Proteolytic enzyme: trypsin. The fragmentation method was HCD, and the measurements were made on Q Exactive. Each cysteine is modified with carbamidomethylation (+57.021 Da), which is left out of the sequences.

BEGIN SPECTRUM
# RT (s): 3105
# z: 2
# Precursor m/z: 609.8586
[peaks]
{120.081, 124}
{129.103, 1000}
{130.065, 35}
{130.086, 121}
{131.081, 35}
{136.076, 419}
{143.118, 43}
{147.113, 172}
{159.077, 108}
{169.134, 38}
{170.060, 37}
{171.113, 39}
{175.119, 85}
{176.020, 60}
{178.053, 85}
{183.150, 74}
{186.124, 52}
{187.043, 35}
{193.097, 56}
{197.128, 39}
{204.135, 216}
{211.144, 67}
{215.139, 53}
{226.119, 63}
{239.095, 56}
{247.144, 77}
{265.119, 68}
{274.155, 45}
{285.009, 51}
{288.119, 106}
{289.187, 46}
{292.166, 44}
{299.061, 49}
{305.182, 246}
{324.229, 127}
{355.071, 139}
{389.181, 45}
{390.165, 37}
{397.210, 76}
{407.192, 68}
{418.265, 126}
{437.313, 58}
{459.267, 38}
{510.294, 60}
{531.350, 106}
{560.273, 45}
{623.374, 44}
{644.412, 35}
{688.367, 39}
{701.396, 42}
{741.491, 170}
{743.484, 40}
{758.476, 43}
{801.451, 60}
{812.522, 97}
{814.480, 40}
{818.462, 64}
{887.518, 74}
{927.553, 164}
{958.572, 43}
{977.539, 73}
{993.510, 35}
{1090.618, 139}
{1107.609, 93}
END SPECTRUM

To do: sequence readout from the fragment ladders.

The precursor m/z of 609.8586 at charge 2+ translates to a neutral mass of 1217.703 Da.

y series from the C-terminal end, starting value H2O + H+ (19.018):
y1 147.113: +128.095 = K
y2 204.135: +57.022 = G
y3 305.182: +101.047 = T
y4 418.265: +113.083 = L/I
y5 531.350: +113.085 = L/I
y7 741.491: +210.141 = a gap, perhaps L/I + P
y8 812.522: +71.031 = A
y9 927.553: +115.031 = maybe D
y10 1090.618: +163.065 = Y
From the final y ion to the whole peptide (MH+): 128.09 = K

From a start of one proton (1.007), the b ions read from the N-terminal end:
b2 292.166: +291.159 = a gap, perhaps K + Y
b3 407.192: +115.026 = maybe D
b 688.367: +281.175 = an unread stretch
b 801.451: +113.084 = L/I

Putting the steps together: KY[gap 115.026]A[gap 210.141]LLTGK. This is not a full sequence. Any L could be I.

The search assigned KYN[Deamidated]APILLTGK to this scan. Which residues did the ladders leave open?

N[Deamidated] accounts for the 115.026 gap (calc. 115.027).
PI accounts for the 210.141 gap (calc. 210.137).
The whole peptide comes to 1217.702 Da, against 1217.703 measured.

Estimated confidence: very strong, 99%
Fragment ions: y1-18 = 129.103 | y1-17 = 130.086 | immonium Y = 136.076 | y1 = 147.113 | y2-18 = 186.124 | y2 = 204.135 | b2-18 = 274.155 | b2 = 292.166 | y3 = 305.182 | PIL internal = 324.229 | b3-18 = 389.181 | b3-17 = 390.165 | N[Deamidated]API internal = 397.210 | b3 = 407.192 | y4 = 418.265 | PILL internal = 437.313 | y5 = 531.350 | b6 = 688.367 | y7 = 741.491 | b7 = 801.451 | y8 = 812.522 | y9 = 927.553 | y10 = 1090.618